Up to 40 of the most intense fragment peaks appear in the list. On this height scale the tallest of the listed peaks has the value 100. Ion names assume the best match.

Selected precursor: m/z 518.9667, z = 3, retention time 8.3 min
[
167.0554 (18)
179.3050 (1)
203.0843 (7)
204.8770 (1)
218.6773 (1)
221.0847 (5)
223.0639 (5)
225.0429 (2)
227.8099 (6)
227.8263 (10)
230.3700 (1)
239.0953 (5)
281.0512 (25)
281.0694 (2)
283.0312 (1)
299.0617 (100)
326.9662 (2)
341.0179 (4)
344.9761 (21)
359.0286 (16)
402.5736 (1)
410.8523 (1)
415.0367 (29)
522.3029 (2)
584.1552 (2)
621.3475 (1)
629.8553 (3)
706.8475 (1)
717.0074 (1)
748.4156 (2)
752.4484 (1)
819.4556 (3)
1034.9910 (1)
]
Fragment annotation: y12^2 629.86, y8 819.46, y7 748.42, b5 522.30, y12-17^2 621.35
Call: KPAPQTLASKLDSAK
Estimated confidence: 90%
Monoisotopic mass: 1553.8777 Da
Mass error: +0.4 ppm
Matched intensity: 4%
Bond coverage: 4 of 14
Measured neutral mass: 1553.878 Da
Stretches of unproven order: K1-A3, P4-Q5, T6-L7, S9-K15

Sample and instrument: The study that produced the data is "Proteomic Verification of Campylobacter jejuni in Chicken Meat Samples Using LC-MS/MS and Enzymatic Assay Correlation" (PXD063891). Bacterial colonies isolated from retail chicken meat, screened with a chromogenic hippuricase assay for Campylobacter jejuni, were analysed by shotgun proteomics to verify species identity. Isolates with both positive and negative enzymatic results were included. Colonies lysed in urea or SDS loading buffer with heat, short SDS-PAGE stacking into one band, in-gel trypsin digestion, desalting; nanoLC C18 20-min gradient, Orbitrap Exploris 240 positive mode DDA. Sample conditions: material: bacterial colonies isolated from retail chicken meat; medium: selective agar, microaerobic, 37 °C; extract: whole-cell lysate, in-gel trypsin digest. enzyme=trypsin. The mass spectrometer was Orbitrap Exploris 240.